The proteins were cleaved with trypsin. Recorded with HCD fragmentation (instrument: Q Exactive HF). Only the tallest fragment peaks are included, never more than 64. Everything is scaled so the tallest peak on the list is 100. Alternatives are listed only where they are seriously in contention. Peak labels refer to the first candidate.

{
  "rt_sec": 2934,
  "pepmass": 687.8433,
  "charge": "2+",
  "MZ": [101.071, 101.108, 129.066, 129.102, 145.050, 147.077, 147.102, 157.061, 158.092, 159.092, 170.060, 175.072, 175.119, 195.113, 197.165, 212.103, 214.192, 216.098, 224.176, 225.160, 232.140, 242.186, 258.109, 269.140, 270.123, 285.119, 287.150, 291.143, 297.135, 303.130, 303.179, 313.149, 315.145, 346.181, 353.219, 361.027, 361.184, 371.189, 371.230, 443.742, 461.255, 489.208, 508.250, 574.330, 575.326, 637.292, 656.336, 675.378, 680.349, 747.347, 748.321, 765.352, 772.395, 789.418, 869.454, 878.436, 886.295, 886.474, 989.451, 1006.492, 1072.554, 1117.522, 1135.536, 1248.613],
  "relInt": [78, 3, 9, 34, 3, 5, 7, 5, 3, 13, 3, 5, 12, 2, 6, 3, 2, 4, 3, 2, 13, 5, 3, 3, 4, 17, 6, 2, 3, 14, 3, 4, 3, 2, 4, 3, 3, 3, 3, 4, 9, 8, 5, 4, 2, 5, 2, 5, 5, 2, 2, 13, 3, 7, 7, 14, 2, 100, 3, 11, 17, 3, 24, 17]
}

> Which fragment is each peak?
y_8 at 886.474, imm. Q at 101.071, y_9 at 1072.554, b_3-H2O at 285.119, b_3 at 303.130, imm. W at 159.092, y_1 at 175.119, b_4 at 489.208, y_7 at 789.418, y_8-NH3 at 869.454, int(QW-CO) at 287.150, y_6 at 675.378, b_2-H2O at 157.061, a_2 at 147.077, b_2 at 175.072, y_8(2+) at 443.742, int(PNT) at 313.149, int(SQ) at 216.098, y_5 at 574.330, int(QW) at 315.145, int(PN) at 212.103, y_7-NH3 at 772.395, y_2 at 303.179, y_1-NH3 at 158.092

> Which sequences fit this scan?
SSQWPNTLSAQR
ID confidence: 99%

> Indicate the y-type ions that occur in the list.
y1, y2, y5, y6, y7, y8 and y9.